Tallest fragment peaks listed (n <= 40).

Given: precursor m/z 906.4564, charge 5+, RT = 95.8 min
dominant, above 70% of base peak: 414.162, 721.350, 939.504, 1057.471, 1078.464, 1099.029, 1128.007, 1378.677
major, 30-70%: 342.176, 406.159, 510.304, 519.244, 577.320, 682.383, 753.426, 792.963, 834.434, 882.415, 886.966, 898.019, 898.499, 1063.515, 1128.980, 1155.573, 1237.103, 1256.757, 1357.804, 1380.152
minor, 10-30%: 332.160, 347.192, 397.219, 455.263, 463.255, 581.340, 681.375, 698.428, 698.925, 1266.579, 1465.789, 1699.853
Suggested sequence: HDWDQYLVPSDHPKGNSVPQGWVLPPLPSNDIWATAIQLH (0.60)
Observed mass: 4527.246 Da
Fragment matches: y3 (397.219) | b6-H2O++ (414.162) | y4 (510.304) | y5 (581.340) | int PQGWVL (681.375) | y6 (682.383) | y7 (753.426) | y16++ (886.966) | y8 (939.504) | b8 (1057.471) | b24++ (1378.677)

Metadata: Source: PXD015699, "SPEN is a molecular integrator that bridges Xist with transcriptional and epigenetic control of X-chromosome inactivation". Sampled organism(s): Mus musculus. Experimental condition: material: nuclear extract; extract: GFP-trap immunoprecipitate. Digestion of the proteins employed trypsin. Instrument: Q Exactive HF-X, HCD.